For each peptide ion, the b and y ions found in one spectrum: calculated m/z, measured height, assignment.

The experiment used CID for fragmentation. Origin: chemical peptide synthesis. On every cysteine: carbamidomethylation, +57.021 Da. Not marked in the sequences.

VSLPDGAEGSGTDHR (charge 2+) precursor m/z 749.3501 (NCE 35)
300.192 0.7% <b3>
312.178 19.5% <y2>
365.167 0.2% <y7(2+)>
397.245 0.2% <b4>
427.205 1.3% <y3>
429.689 0.5% <y8(2+)>
465.207 0.4% <y9(2+)>
493.718 8.5% <y10(2+)>
512.271 2.9% <b5>
528.253 1.2% <y4>
551.231 3.5% <y11(2+)>
569.293 1.9% <b6>
585.274 5.3% <y5>
599.758 100.0% <y12(2+)>
640.330 1.8% <b7>
656.300 32.7% <y13(2+)>
662.294 0.3% <b14(2+)>
672.306 3.6% <y6>
699.816 7.3% <y14(2+)>
729.327 17.2% <y7>
769.373 1.9% <b8>
826.394 0.8% <b9>
858.370 11.7% <y8>
913.426 0.9% <b10>
929.407 4.3% <y9>
970.448 0.3% <b11>
986.429 18.2% <y10>
1071.495 0.5% <b12>
1101.456 3.1% <y11>
1186.522 5.3% <b13>
1198.508 23.3% <y12>
1311.592 0.6% <y13>
1323.581 2.1% <b14>
1398.624 0.2% <y14>

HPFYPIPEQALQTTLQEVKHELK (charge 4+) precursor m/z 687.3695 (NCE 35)
218.803 0.2% <y5(3+)>
235.119 2.9% <b2>
251.825 0.1% <y6(3+)>
260.197 0.6% <y2>
273.129 0.1% <b4(2+)>
294.840 0.1% <y7(3+)>
321.655 18.2% <b5(2+)>
337.526 0.1% <y8(3+)>
375.221 0.6% <y9(3+)>
377.235 0.1% <y6(2+)>
378.197 5.2% <b6(2+)>
382.187 0.8% <b3>
389.239 0.4% <y3>
441.756 0.3% <y7(2+)>
485.272 0.7% <y12(3+)>
491.245 1.0% <b8(2+)>
505.785 0.5% <y8(2+)>
522.966 1.9% <y13(3+)>
526.298 1.0% <y4>
545.251 19.0% <b4>
555.274 2.1% <b9(2+)>
562.327 1.0% <y9(2+)>
589.332 1.3% <y15(3+)>
590.793 6.0% <b10(2+)>
632.346 8.9% <y16(3+)>
642.303 4.1% <b5>
647.335 6.8% <b11(2+)>
654.393 0.9% <y5>
663.375 8.6% <y11(2+)>
664.697 100.0% <y17(3+)>
702.392 0.4% <y18(3+)>
711.364 1.0% <b12(2+)>
727.404 7.3% <y12(2+)>
734.742 1.0% <y19(3+)>
753.462 1.0% <y6>
755.388 30.8% <b6>
761.888 1.5% <b13(2+)>
783.946 11.9% <y13(2+)>
786.746 0.3% <b20(3+)>
789.097 1.0% <y20(3+)>
812.412 1.0% <b14(2+)>
819.465 9.1% <y14(2+)>
838.120 0.9% <y21(3+)>
852.440 1.1% <b7>
867.455 1.9% <b22(3+)>
870.471 1.0% <y22(3+)>
882.504 1.1% <y7>
883.494 9.0% <y15(2+)>
932.983 0.7% <b16(2+)>
948.015 3.3% <y16(2+)>
981.483 1.2% <b8>
996.542 91.0% <y17(2+)>
997.505 47.0% <b17(2+)>
1053.084 0.2% <y18(2+)>
1101.610 0.4% <y19(2+)>
1109.542 0.2% <b9>
1123.647 0.1% <y9>
1180.579 0.4% <b10>
1256.676 0.1% <y21(2+)>
1293.663 0.1% <b11>
1623.817 0.1% <b14>

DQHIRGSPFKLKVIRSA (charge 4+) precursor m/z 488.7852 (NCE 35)
167.098 0.8% <y3(2+)>
177.087 1.2% <y2>
191.079 0.8% <b3(2+)>
217.450 4.1% <b5(3+)>
225.150 0.8% <y6(3+)>
236.458 0.5% <b6(3+)>
244.093 10.3% <b2>
262.845 4.2% <y7(3+)>
265.468 0.7% <b7(3+)>
273.174 2.4% <y5(2+)>
305.543 1.4% <y8(3+)>
325.672 5.1% <b5(2+)>
333.188 4.7% <y3>
337.221 12.1% <y6(2+)>
354.183 3.6% <b6(2+)>
354.566 3.6% <y9(3+)>
381.152 16.8% <b3>
386.917 8.7% <y10(3+)>
393.763 18.9% <y7(2+)>
397.699 12.3% <b7(2+)>
415.927 8.4% <y11(3+)>
427.235 8.2% <b11(3+)>
446.225 32.9% <b8(2+)>
446.272 32.9% <y4>
457.811 17.9% <y8(2+)>
469.933 44.6% <b12(3+)>
486.968 0.1% <y13(3+)>
494.236 2.3% <b4>
519.759 6.0% <b9(2+)>
524.663 100.0% <y14(3+)>
531.345 8.3% <y9(2+)>
545.341 63.8% <y5>
570.349 96.6% <y15(3+)>
579.872 51.0% <y10(2+)>
583.807 23.2% <b10(2+)>
592.685 8.0% <b15(3+)>
613.035 9.3% <y16(3+)>
621.695 17.5% <b16(3+)>
640.349 13.8% <b11(2+)>
650.337 3.1% <b5>
651.898 18.4% <y12(2+)>
673.436 28.1% <y6>
704.396 3.6% <b12(2+)>
707.358 0.9% <b6>
786.491 13.9% <y14(2+)>
786.520 13.9% <y7>
794.390 3.4% <b7>
810.473 0.5% <b14(2+)>
888.523 0.8% <b15(2+)>
891.443 0.5% <b8>
914.615 1.3% <y8>
1038.512 2.2% <b9>
1158.736 0.1% <y10>
1166.607 0.1% <b10>

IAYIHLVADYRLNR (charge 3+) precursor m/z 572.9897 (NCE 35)
175.119 0.6% <y1>
185.128 1.7% <b2>
279.677 0.2% <y4(2+)>
289.162 0.4% <y2>
348.192 4.7% <b3>
356.213 0.3% <b6(2+)>
361.209 100.0% <y5(2+)>
402.246 1.3% <y3>
418.722 0.7% <y6(2+)>
441.266 0.9% <b8(2+)>
454.241 1.9% <y7(2+)>
461.276 1.0% <b4>
503.775 5.8% <y8(2+)>
558.347 1.8% <y4>
560.317 12.3% <y9(2+)>
580.311 0.3% <b10(2+)>
598.335 2.3% <b5>
628.847 20.6% <y10(2+)>
658.362 2.0% <b11(2+)>
685.389 17.7% <y11(2+)>
711.419 2.6% <b6>
714.904 0.5% <b12(2+)>
721.410 2.2% <y5>
766.920 48.2% <y12(2+)>
771.925 0.6% <b13(2+)>
802.439 15.6% <y13(2+)>
810.487 1.9% <b7>
836.437 0.1% <y6>
881.524 0.9% <b8>
907.474 0.2% <y7>
996.551 23.5% <b9>
1006.543 0.3% <y8>
1119.627 0.1% <y9>
1159.615 0.1% <b10>
1315.716 0.1% <b11>

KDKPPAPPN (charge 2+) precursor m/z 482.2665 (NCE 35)
230.114 20.3% <y2>
244.129 7.2% <b2>
283.668 0.2% <b5(2+)>
319.187 0.5% <b6(2+)>
327.166 100.0% <y3>
360.706 0.1% <y7(2+)>
367.713 7.5% <b7(2+)>
372.224 17.7% <b3>
398.203 1.6% <y4>
416.240 15.8% <b8(2+)>
418.219 0.2% <y8(2+)>
469.277 2.9% <b4>
495.256 1.9% <y5>
566.330 0.9% <b5>
592.309 40.5% <y6>
637.367 70.6% <b6>
720.404 21.0% <y7>
734.420 11.2% <b7>
831.472 0.1% <b8>
835.431 72.6% <y8>

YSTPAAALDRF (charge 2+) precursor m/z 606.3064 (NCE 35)
166.086 0.1% <y1>
251.103 4.1% <b2>
311.171 0.7% <y5(2+)>
322.187 5.0% <y2>
346.690 0.1% <y6(2+)>
352.150 3.2% <b3>
382.208 0.4% <y7(2+)>
430.735 37.0% <y8(2+)>
437.214 10.9% <y3>
449.203 0.5% <b4>
481.259 38.9% <y9(2+)>
520.240 2.1% <b5>
523.767 16.7% <b10(2+)>
550.298 20.0% <y4>
591.277 2.5% <b6>
621.336 25.2% <y5>
662.314 3.0% <b7>
692.373 28.8% <y6>
763.410 8.7% <y7>
775.398 3.0% <b8>
860.462 100.0% <y8>
890.425 2.5% <b9>
961.510 16.4% <y9>
1046.526 2.7% <b10>
1048.542 2.8% <y10>

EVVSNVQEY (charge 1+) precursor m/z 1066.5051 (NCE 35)
311.124 0.3% <y2>
328.187 2.8% <b3>
415.219 0.1% <b4>
439.182 16.4% <y3>
529.262 15.4% <b5>
538.251 7.6% <y4>
628.330 62.6% <b6>
652.294 11.0% <y5>
739.326 66.1% <y6>
756.389 34.7% <b7>
838.394 32.3% <y7>
885.431 100.0% <b8>
937.463 0.3% <y8>

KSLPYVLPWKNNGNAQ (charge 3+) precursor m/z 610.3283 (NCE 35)
216.134 0.2% <b2>
218.114 1.9% <y2>
295.171 0.5% <b5(2+)>
329.218 0.8% <b3>
332.156 0.6% <y3>
344.705 1.2% <b6(2+)>
373.183 0.7% <y7(2+)>
389.178 1.3% <y4>
401.247 8.9% <b7(2+)>
426.271 0.6% <b4>
449.773 2.8% <b8(2+)>
466.223 1.2% <y8(2+)>
503.221 1.2% <y5>
514.749 32.4% <y9(2+)>
542.813 2.5% <b9(2+)>
571.291 5.9% <y10(2+)>
589.334 8.4% <b5>
606.861 0.1% <b10(2+)>
617.264 0.5% <y6>
663.882 3.4% <b11(2+)>
688.403 18.7% <b6>
702.357 0.6% <y12(2+)>
720.904 4.3% <b12(2+)>
745.359 2.4% <y7>
749.414 3.8% <b13(2+)>
750.883 2.2% <y13(2+)>
801.487 25.8% <b7>
806.436 18.3% <b14(2+)>
807.425 6.3% <y14(2+)>
841.954 100.0% <b15(2+)>
850.941 10.8% <y15(2+)>
898.540 0.6% <b8>
931.438 1.2% <y8>
1028.491 10.3% <y9>
1084.619 0.7% <b9>
1141.575 0.2% <y10>
1212.714 0.1% <b10>
1326.757 0.1% <b11>

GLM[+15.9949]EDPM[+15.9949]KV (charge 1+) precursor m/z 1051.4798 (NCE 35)
318.148 0.2% <b3>
393.217 0.5% <y3>
447.191 0.1% <b4>
490.269 100.0% <y4>
562.218 5.2% <b5>
605.296 11.9% <y5>
659.271 0.5% <b6>
734.339 4.6% <y6>
806.306 13.4% <b7>
881.374 5.8% <y7>
934.401 11.4% <b8>

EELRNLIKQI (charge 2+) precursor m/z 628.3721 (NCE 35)
259.092 1.5% <b2>
260.160 14.8% <y2>
307.715 0.1% <y5(2+)>
321.664 0.2% <b5(2+)>
372.177 0.7% <b3>
378.206 0.9% <b6(2+)>
388.255 25.7% <y3>
442.787 2.4% <y7(2+)>
498.795 6.2% <b8(2+)>
499.329 27.7% <y8(2+)>
501.340 5.2% <y4>
528.278 4.6% <b4>
562.825 91.0% <b9(2+)>
614.424 2.7% <y5>
642.321 1.9% <b5>
728.466 2.4% <y6>
755.405 15.3% <b6>
868.489 82.4% <b7>
884.568 2.2% <y7>
996.584 100.0% <b8>
997.652 35.9% <y8>
1124.642 0.4% <b9>
1126.694 0.1% <y9>

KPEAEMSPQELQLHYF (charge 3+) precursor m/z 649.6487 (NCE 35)
213.621 0.4% <b4(2+)>
226.155 7.2% <b2>
278.142 0.6% <b5(2+)>
290.150 0.2% <y4(2+)>
329.150 17.7% <y2>
343.663 0.2% <b6(2+)>
354.179 3.8% <y5(2+)>
355.198 6.5% <b3>
387.179 2.9% <b7(2+)>
410.721 8.1% <y6(2+)>
426.235 4.7% <b4>
435.705 4.6% <b8(2+)>
466.208 43.4% <y3>
475.243 4.4% <y7(2+)>
499.734 20.8% <b9(2+)>
539.272 1.7% <y8(2+)>
555.277 23.9% <b5>
564.255 58.3% <b10(2+)>
579.293 79.4% <y4>
587.798 100.0% <y9(2+)>
620.798 61.9% <b11(2+)>
631.314 34.6% <y10(2+)>
684.827 54.6% <b12(2+)>
686.318 17.5% <b6>
696.834 2.5% <y11(2+)>
707.351 56.5% <y5>
741.369 17.8% <b13(2+)>
761.356 1.0% <y12(2+)>
773.350 93.6% <b7>
796.874 4.0% <y13(2+)>
809.898 85.9% <b14(2+)>
820.435 41.8% <y6>
861.396 1.4% <y14(2+)>
870.403 3.9% <b8>
891.430 75.0% <b15(2+)>
909.922 1.5% <y15(2+)>
949.478 26.3% <y7>
998.461 6.0% <b9>
1077.536 4.3% <y8>
1127.504 6.4% <b10>
1174.589 3.6% <y9>
1240.588 5.0% <b11>
1261.621 0.6% <y10>

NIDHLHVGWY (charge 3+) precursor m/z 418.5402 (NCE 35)
182.081 22.9% <y1>
228.134 5.0% <b2>
331.158 0.2% <y5(2+)>
343.161 0.4% <b3>
365.685 1.4% <b6(2+)>
425.182 0.2% <y3>
443.730 4.3% <b8(2+)>
456.230 0.8% <y7(2+)>
480.220 1.1% <b4>
513.743 49.4% <y8(2+)>
536.770 100.0% <b9(2+)>
570.285 6.1% <y9(2+)>
593.304 0.2% <b5>
730.363 0.6% <b6>
774.393 0.2% <y6>
829.432 0.1% <b7>
886.453 1.0% <b8>
911.452 0.1% <y7>